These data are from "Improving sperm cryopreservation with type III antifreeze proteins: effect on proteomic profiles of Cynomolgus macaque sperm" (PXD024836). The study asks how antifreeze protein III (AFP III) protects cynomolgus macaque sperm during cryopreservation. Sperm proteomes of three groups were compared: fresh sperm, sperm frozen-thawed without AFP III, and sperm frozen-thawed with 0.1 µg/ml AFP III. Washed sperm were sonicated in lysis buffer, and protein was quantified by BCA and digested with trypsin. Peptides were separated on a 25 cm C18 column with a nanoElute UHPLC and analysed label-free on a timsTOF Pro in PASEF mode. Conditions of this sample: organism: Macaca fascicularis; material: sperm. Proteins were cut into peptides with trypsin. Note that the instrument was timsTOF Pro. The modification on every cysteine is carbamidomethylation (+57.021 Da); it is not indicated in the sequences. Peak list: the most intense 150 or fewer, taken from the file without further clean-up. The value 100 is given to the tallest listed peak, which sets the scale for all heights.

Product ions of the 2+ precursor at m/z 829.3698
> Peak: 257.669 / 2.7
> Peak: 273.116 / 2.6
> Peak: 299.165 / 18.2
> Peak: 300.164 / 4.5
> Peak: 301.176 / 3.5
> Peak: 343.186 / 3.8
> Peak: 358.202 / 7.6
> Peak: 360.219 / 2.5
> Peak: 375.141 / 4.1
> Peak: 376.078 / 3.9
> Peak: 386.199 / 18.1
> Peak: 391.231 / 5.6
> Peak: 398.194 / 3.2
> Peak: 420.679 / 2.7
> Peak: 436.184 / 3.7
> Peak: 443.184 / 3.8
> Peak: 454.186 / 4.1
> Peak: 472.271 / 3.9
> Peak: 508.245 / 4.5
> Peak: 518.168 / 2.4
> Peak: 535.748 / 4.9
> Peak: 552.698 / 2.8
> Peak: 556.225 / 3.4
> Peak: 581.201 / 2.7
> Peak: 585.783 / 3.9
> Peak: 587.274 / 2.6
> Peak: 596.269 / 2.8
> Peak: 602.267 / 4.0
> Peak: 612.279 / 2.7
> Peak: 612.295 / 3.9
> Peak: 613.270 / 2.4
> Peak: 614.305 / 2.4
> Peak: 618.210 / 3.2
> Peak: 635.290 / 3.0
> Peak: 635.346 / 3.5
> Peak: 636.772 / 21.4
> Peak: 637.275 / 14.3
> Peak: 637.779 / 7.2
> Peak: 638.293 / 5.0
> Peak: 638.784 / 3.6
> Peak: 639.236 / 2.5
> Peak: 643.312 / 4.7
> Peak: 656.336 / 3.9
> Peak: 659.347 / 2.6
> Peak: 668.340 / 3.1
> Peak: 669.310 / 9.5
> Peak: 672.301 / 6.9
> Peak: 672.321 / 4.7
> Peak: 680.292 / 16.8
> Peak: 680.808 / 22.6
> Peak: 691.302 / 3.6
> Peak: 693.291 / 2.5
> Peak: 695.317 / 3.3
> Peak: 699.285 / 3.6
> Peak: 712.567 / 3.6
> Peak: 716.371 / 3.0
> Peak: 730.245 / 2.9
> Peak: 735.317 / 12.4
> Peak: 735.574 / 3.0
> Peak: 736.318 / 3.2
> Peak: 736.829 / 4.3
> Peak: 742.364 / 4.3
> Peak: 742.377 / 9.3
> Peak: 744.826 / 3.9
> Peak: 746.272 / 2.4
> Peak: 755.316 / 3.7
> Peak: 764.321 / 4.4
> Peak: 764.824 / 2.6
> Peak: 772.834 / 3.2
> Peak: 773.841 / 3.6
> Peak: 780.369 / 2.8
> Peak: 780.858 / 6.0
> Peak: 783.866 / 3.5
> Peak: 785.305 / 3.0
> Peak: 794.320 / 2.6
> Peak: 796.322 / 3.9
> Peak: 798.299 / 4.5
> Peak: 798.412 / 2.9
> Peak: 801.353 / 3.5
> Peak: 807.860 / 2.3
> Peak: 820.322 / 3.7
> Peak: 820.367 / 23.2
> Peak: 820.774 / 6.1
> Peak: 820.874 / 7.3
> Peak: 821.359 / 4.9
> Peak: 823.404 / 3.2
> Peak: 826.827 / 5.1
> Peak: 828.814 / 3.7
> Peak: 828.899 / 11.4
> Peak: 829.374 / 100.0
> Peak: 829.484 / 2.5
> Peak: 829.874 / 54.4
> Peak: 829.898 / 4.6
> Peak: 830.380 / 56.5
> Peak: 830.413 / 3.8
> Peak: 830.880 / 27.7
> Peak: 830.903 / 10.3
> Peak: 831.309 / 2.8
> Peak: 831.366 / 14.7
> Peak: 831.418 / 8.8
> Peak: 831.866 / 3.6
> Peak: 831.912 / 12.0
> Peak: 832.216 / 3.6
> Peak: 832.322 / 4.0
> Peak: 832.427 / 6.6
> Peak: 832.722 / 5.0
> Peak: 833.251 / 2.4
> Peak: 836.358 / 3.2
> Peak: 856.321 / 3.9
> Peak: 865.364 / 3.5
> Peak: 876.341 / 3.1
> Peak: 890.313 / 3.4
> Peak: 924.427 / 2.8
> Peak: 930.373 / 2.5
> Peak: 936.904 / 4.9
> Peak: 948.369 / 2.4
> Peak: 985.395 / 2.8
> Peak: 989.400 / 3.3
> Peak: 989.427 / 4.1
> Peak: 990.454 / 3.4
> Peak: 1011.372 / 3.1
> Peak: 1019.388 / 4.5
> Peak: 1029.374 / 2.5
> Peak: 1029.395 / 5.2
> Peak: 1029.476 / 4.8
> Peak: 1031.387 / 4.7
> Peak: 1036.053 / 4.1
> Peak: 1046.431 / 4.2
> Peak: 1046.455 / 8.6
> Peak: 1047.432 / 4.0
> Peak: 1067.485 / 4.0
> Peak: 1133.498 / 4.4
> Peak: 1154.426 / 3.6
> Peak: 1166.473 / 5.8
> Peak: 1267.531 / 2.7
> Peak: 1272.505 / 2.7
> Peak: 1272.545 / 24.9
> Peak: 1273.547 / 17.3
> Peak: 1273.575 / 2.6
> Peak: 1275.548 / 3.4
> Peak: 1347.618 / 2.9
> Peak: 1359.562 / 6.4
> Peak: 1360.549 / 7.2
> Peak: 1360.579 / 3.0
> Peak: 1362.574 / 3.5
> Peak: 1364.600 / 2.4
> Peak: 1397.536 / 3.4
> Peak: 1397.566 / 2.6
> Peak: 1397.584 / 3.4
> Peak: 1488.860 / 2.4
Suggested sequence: LGQSPEGCSSYTFPK
P(correct): 99%
Modifications: only the fixed ones
Elemental formula: C72H108N18O25S
Matched intensity: 50%
Bonds covered: 8 of 14
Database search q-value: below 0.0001
Peptide ends: one end was not made by the enzyme
Annotated peaks: 829.374 (precursor^2); 830.380 (precursor^2 M+2); 829.874 (precursor^2 M+1); 830.880 (precursor^2 M+3); 1272.545 (y11); 820.367 (precursor-H2O^2); 636.772 (y11^2); 299.165 (b3); 386.199 (b4); 1273.547 (y11 M+1); 680.292 (y12^2); 637.275 (y11^2 M+1); 735.317 (y13-H2O^2); 669.310 (b7); 742.377 (y6); 1046.455 (y9); 820.874 (precursor-H2O^2 M+1); 637.779 (y11^2 M+2); 1359.562 (y12); 1166.473 (b11); 391.231 (y3); 764.321 (y14-NH3^2); 989.427 (y8); 612.295 (b6); 1397.584 (b13-NH3); 772.834 (y14^2); 618.210 (internal-PEGCSS); 985.395 (b10-H2O); 1267.531 (b12); 273.116 (internal-GQS); 764.824 (y14-NH3^2 M+1)